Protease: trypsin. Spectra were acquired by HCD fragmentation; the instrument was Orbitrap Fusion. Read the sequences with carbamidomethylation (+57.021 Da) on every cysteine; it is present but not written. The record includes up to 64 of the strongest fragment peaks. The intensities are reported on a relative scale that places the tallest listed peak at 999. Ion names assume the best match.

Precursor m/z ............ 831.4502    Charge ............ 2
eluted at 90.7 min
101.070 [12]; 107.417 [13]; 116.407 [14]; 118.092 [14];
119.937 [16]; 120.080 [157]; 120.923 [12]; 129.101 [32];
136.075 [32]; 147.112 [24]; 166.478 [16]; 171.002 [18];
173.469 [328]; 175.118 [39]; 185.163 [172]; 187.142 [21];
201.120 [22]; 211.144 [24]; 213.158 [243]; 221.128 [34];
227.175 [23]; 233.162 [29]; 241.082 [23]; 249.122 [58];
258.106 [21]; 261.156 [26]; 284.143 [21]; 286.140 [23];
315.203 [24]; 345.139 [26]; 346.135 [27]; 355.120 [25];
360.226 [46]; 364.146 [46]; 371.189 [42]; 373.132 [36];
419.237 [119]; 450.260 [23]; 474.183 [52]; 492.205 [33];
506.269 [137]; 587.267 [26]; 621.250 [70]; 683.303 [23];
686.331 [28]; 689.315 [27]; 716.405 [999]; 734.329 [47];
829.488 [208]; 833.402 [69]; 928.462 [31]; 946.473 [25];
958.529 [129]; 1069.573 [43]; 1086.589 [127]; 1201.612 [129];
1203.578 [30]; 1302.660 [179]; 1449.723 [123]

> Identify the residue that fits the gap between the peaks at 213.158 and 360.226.
Observed difference: 147.068. Matching residue: phenylalanine (F). Residue mass: 147.068.

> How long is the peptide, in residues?
14 amino acid residues.

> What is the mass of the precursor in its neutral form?
1660.886 Da, which is the difference m/z − 1.00728 multiplied by 2.

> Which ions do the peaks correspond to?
[(101.070, "immonium Q"), (120.080, "immonium F"), (175.118, "y1"), (185.163, "a2"), (201.120, "int. IS"), (211.144, "int. IP"), (213.158, "b2"), (221.128, "int. FT-CO"), (233.162, "int. LF-CO"), (249.122, "int. FT"), (258.106, "int. QE"), (261.156, "int. LF"), (345.139, "int. TDQ"), (346.135, "int. FTD-H2O"), (355.120, "int. DQE-H2O"), (360.226, "b3"), (364.146, "int. FTD"), (371.189, "int. QEI"), (373.132, "int. DQE"), (419.237, "y3"), (474.183, "int. TDQE"), (492.205, "int. FTDQ"), (506.269, "y4"), (716.405, "y6"), (829.488, "y7"), (833.402, "b7"), (946.473, "b8"), (958.529, "y8"), (1086.589, "y9"), (1201.612, "y10"), (1302.660, "y11"), (1449.723, "y12")]

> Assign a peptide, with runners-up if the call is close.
{"VLFTDQEIPISPFR": "confident"}

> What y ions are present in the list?
y1, y3, y4, y6, y7, y8, y9, y10, y11 and y12.

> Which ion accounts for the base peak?
m/z 716.405 is identified as y6, representing the last 6 residues (PISPFR), charge 1+.

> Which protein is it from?
Filamin-B (H4Q32_023159, A0ABQ8M7X5), residues 772 to 785.